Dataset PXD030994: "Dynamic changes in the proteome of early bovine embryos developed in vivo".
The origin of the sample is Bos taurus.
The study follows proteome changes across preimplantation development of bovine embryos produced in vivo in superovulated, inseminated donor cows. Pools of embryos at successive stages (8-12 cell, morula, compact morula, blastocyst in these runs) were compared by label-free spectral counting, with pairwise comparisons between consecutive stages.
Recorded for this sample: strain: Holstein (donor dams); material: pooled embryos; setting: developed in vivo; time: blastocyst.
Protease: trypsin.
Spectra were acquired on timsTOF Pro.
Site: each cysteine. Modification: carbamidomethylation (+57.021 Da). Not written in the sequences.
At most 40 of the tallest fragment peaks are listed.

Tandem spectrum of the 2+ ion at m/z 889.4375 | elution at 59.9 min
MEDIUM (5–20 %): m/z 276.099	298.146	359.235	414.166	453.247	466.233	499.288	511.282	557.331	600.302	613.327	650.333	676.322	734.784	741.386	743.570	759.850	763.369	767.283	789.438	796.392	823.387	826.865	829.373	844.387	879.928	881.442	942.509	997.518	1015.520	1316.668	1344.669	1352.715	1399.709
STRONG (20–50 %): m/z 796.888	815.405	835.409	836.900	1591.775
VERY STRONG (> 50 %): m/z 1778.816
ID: KLSEVEESISTLM(ox)QPA
P(correct): 0.90
Mods: oxidation on M13
Chemical formula: C75H128N18O29S
Mass error: -11.9 ppm
Bonds covered: 6 of 15
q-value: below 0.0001
From protein: COMM domain-containing protein 1 (COMMD1, Q2M2T5)
Residues: 173-188
Precursor neutral mass: 1776.860 Da
Order taken from the database: K1-V5, S8-I9, T11-L12, M13-Q14, P15-A16
Marked peaks:
511.28,y5-CH4SO
557.33,b5
650.33,b12-NH3(2+)
676.32,y6
763.37,y7
796.39,b14(2+)
796.89,b14(2+) M+1
815.41,b7
997.52,b9-H2O
1015.52,b9
1316.67,b12
1591.78,b14